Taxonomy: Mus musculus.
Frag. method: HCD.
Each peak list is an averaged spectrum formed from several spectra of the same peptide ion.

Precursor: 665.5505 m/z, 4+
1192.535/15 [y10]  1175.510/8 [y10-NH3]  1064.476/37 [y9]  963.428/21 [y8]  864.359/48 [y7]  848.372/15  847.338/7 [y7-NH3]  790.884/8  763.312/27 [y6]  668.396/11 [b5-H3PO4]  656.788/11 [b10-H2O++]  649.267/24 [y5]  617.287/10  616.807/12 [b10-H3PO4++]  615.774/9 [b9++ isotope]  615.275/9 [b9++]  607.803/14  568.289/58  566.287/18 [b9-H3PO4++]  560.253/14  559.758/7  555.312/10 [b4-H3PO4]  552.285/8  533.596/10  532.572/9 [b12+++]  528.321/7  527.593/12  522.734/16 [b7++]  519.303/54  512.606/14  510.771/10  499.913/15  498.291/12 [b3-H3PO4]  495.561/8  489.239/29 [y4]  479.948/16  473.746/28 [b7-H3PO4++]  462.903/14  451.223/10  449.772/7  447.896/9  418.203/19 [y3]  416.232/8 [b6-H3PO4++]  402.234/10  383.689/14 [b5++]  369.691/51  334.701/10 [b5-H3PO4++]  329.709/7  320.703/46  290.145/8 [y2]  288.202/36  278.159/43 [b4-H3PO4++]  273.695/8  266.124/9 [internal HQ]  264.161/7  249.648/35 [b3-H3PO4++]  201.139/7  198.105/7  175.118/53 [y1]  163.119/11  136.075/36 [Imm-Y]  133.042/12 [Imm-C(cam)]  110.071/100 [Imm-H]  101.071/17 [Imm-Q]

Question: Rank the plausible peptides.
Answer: [+144.1021]-RQS[+79.9663]GLYDGQTHQTVTNC[+57.0215]AQDR
Match confidence: 99%

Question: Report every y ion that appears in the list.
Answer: y1, y2, y3, y4, y5, y6, y7, y8, y9 and y10.

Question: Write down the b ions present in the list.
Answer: b5, b7, b9 and b12.

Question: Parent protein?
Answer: Formin-binding protein 1 (Fnbp1, Q80TY0), residues 494 to 514.